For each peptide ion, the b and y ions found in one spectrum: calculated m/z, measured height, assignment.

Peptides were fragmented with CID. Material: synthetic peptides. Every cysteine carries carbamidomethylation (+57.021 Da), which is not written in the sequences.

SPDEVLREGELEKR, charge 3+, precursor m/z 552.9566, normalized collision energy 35
  [1354.649,1%] b12
  [1225.606,1%] b11
  [1112.522,5%] b10
  [983.479,1%] b9
  [926.458,5%] b8
  [860.447,4%] y7
  [797.415,2%] b7
  [785.415,7%] y13++
  [741.875,4%] b13++
  [736.889,100%] y12++
  [731.405,5%] y6
  [679.375,47%] y11++
  [677.828,13%] b12++
  [674.383,3%] y5
  [641.314,3%] b6
  [614.854,35%] y10++
  [613.307,7%] b11++
  [565.320,24%] y9++
  [556.765,1%] b10++
  [545.341,8%] y4
  [528.230,6%] b5
  [508.778,11%] y8++
  [463.733,3%] b8++
  [432.257,6%] y3
  [429.162,6%] b4
  [399.211,5%] b7++
  [366.206,8%] y6++
  [337.695,1%] y5++
  [303.214,24%] y2
  [300.119,7%] b3
  [273.174,3%] y4++
  [216.632,1%] y3++
  [185.092,5%] b2
  [175.119,7%] y1

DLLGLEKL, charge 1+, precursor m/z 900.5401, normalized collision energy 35
  [785.513,100%] y7
  [769.445,27%] b7
  [672.429,49%] y6
  [641.350,75%] b6
  [559.345,45%] y5
  [512.308,41%] b5
  [502.324,9%] y4
  [399.224,40%] b4
  [389.239,18%] y3
  [342.202,7%] b3
  [260.197,5%] y2

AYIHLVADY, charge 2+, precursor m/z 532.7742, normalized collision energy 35
  [993.504,1%] y8
  [883.467,97%] b8
  [830.441,18%] y7
  [768.440,68%] b7
  [717.357,5%] y6
  [697.403,100%] b6
  [598.335,9%] b5
  [580.298,3%] y5
  [497.256,1%] y8++
  [485.251,4%] b4
  [467.214,5%] y4
  [442.237,25%] b8++
  [415.724,1%] y7++
  [384.724,2%] b7++
  [368.145,35%] y3
  [349.205,1%] b6++
  [348.192,1%] b3
  [297.108,47%] y2
  [243.129,1%] b4++
  [235.108,6%] b2
  [182.081,46%] y1

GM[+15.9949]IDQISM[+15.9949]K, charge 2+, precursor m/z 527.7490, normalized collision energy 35
  [997.469,1%] y8
  [908.385,24%] b8
  [850.434,100%] y7
  [761.350,13%] b7
  [737.350,92%] y6
  [674.318,48%] b6
  [622.323,27%] y5
  [561.234,11%] b5
  [499.238,40%] y8++
  [494.264,37%] y4
  [433.175,17%] b4
  [425.721,9%] y7++
  [381.180,87%] y3
  [369.179,7%] y6++
  [318.148,26%] b3
  [311.665,2%] y5++
  [294.148,13%] y2
  [205.064,41%] b2

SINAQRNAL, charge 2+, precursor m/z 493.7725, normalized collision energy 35
  [855.443,9%] b8
  [786.422,69%] y7
  [784.406,9%] b7
  [672.379,20%] y6
  [670.363,9%] b6
  [601.342,23%] y5
  [514.262,4%] b5
  [473.283,17%] y4
  [450.257,1%] y8++
  [428.225,100%] b8++
  [393.714,44%] y7++
  [392.707,4%] b7++
  [386.203,12%] b4
  [336.693,1%] y6++
  [317.182,3%] y3
  [315.166,9%] b3
  [301.174,1%] y5++
  [237.145,1%] y4++
  [203.139,5%] y2
  [201.123,20%] b2

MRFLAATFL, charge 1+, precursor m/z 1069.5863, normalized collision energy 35
  [938.546,100%] y8
  [938.492,100%] b8
  [791.423,33%] b7
  [782.445,1%] y7
  [690.376,30%] b6
  [635.376,8%] y6
  [619.338,24%] b5
  [548.301,16%] b4
  [522.292,1%] y5
  [451.255,2%] y4
  [435.217,12%] b3
  [380.218,1%] y3